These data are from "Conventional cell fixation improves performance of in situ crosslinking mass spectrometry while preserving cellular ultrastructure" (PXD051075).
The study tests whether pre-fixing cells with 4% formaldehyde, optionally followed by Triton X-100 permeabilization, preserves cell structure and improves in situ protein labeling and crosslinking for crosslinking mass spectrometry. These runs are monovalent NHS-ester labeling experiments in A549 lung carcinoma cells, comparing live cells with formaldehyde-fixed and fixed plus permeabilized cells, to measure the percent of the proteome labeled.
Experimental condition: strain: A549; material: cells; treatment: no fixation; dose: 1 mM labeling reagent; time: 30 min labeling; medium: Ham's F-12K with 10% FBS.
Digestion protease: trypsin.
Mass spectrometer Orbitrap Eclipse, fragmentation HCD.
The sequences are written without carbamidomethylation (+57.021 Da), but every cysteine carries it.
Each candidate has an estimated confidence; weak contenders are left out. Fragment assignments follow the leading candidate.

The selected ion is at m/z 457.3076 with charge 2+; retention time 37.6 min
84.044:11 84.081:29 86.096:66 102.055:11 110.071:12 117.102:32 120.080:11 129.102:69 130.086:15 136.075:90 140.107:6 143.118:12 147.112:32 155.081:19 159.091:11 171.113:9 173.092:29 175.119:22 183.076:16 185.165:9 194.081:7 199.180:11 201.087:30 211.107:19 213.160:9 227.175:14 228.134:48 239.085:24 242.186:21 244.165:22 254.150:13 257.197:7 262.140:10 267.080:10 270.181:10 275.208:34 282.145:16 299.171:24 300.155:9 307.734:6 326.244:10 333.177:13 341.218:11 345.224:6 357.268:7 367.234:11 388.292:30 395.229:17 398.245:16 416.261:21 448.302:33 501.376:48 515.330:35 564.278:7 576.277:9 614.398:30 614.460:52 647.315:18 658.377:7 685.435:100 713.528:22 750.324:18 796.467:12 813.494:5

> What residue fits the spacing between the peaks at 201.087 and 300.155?
A difference of 99.068 is observed; it matches valine (V), residue mass 99.068.

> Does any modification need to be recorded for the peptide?
Negative.

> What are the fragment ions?
147.112 (y1 +K); 275.208 (y2 +K); 388.292 (y3 +L); 501.376 (y4 +L); 614.460 (y5 +L); 307.734 (y5^2); 713.528 (y6 +V); 357.268 (y6^2); 201.087 (b2 +EA); 300.155 (b3 +V); 129.102 (y1-H2O); 130.086 (y1-NH3); 257.197 (y2-H2O); 183.076 (b2-H2O); 282.145 (b3-H2O); 395.229 (b4-H2O); 102.055 (a1); 173.092 (a2); 448.302 (p-H2O^2); 326.244 (internal-VLL); 84.044 (immonium E-H2O); 84.081 (immonium K-NH3); 86.096 (immonium L/I)

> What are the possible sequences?
EAVLLLKK
Reliability: 99%
Probably mixed in: VQAVVAVAR, 2+, precursor 456.78. Ions: 175.119 (y1); 228.134 (b2); 299.171 (b3); 345.224 (y3); 416.261 (y4); 515.330 (y5); 614.398 (y6); 685.435 (y7); 813.494 (y8)